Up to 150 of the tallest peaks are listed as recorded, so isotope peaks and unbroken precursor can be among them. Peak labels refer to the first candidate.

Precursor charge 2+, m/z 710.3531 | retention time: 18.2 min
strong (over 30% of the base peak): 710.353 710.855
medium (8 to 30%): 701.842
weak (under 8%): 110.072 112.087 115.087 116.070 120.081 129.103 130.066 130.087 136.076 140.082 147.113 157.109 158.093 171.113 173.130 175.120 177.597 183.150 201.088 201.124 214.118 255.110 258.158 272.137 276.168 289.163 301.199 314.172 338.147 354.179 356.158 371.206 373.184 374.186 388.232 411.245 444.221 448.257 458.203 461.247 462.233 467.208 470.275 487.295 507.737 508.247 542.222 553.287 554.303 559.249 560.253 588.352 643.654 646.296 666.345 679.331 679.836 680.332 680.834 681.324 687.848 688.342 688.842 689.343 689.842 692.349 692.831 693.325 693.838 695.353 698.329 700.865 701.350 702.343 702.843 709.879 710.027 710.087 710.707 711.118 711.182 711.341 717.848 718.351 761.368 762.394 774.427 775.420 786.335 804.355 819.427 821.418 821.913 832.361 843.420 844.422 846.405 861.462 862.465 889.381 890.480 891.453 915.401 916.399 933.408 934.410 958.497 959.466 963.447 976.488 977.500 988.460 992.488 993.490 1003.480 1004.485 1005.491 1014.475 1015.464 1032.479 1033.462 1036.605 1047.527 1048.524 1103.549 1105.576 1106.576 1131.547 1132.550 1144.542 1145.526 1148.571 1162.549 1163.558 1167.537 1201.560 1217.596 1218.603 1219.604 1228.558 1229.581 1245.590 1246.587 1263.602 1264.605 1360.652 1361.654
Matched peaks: 175.120 [y1+] | 289.163 [y2+] | 388.232 [y3+] | 588.352 [y5+] | 774.427 [y6+] | 861.462 [y7+] | 976.488 [y8+] | 1047.527 [y9+] | 1162.549 [y10+] | 1263.602 [y11+] | 258.158 [b2+] | 373.184 [b3+] | 444.221 [b4+] | 559.249 [b5+] | 832.361 [b7+] | 933.408 [b8+] | 467.208 [b8++] | 1032.479 [b9+] | 1131.547 [b10+] | 1245.590 [b11+] | 157.109 [y1-H2O+] | 158.093 [y1-NH3+] | 272.137 [y2-NH3+] | 371.206 [y3-NH3+] | 470.275 [y4-NH3+] | 959.466 [y8-NH3+] | 1144.542 [y10-H2O+] | 1145.526 [y10-NH3+] | 356.158 [b3-NH3+] | 542.222 [b5-NH3+] | 915.401 [b8-H2O+] | 458.203 [b8-H2O++] | 1014.475 [b9-H2O+] | 507.737 [b9-H2O++] | 1228.558 [b11-NH3+] | 1004.485 [a9+] | 1103.549 [a10+] | 1217.596 [a11+] | 701.350 [precursor-H2O++] | 701.842 [precursor-NH3++] | 710.353 [precursor++] | 173.130 [int TV-CO] | 201.124 [int TV] | 214.118 [int VN] | 112.087 [Imm-R-NH3] | 374.186 [b3+ M+1] | 560.253 [b5+ M+1] | 702.343 [precursor-NH3++ M+1] | 702.843 [precursor-NH3++ M+2] | 710.855 [precursor++ M+1] | 862.465 [y7+ M+1] | 916.399 [b8-H2O+ M+1] | 934.410 [b8+ M+1] | 977.500 [y8+ M+1] | 1005.491 [a9+ M+1] | 1048.524 [y9+ M+1] | 1132.550 [b10+ M+1] | 1163.558 [y10+ M+1] | 1218.603 [a11+ M+1] | 1219.604 [a11+ M+2] | 1246.587 [b11+ M+1] | 1264.605 [y11+ M+1]
Rank 1: RTDADSWTVVNR (very strong, 99%)
PTMs: none | Monoisotopic mass: 1418.6902 Da | Precursor error: +1.0 ppm | Matched intensity: 91% | Backbone bonds with an ion: 11 of 11 | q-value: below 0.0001 | Protein: Protein DVU_0535 (DVU_0535, P33389) | Protein's organism: Nitratidesulfovibrio vulgaris
Probably mixed in: EAHVAVSPGLGFGAHGDDHVR, charge 3, m/z 710.02; its peaks: 201.088 [b2+] | 338.147 [b3+] | 411.245 [y3+] | 698.329 [y6+] | 963.447 [y9+] | 1167.537 [y11+]

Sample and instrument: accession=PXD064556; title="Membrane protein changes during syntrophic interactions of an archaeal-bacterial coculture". The study covers Nitratidesulfovibrio vulgaris str. Hildenborough and Methanococcus maripaludis S2. Sample conditions: material: whole cells; medium: CCMA medium, anaerobic, 37 °C; time: stationary phase. The proteins were cleaved with trypsin. Fragment spectra were generated by HCD and measured on Orbitrap Exploris 480.